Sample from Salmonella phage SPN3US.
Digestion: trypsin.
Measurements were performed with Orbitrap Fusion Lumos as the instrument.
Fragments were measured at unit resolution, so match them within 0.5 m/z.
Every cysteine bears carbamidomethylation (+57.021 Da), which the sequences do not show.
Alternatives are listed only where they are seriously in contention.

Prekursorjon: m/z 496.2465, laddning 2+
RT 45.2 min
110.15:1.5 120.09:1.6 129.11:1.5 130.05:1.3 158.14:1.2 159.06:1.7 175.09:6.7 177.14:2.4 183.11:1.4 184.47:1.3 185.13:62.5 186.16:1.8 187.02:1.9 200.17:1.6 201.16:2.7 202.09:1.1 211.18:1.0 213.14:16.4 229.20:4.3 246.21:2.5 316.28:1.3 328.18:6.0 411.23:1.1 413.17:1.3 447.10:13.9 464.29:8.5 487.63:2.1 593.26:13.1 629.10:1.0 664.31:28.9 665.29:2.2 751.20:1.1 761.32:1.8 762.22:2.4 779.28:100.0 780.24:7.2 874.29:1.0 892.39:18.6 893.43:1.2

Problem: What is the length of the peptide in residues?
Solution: Length: 8 residues.

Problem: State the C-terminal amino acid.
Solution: It is arginine (R).

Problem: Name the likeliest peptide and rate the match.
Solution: VLDAEW[Dioxidation]AR - 0.90

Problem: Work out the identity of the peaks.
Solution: 779.28 (y6), 185.13 (a2), 664.31 (y5), 892.39 (y7), 213.14 (b2), 447.10 (y3-NH3 or y7++), 593.26 (y4), 464.29 (y3), 780.24 (y6 isotope), 175.09 (y1), 328.18 (b3), 229.20 (y2-NH3), 246.21 (y2), 762.22 (y6-NH3), 665.29 (y5 isotope), 893.43 (y7 isotope)

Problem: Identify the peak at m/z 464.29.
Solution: m/z 464.29: y3, the last 3 residues (WAR), charge 1+.

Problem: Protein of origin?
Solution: Uncharacterized protein (SPN3US_0022, G5DEB5), residues 174 to 181.

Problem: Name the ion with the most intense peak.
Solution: m/z 779.28 is labelled y6, which refers to the last 6 residues (DAEWAR), charge 1+.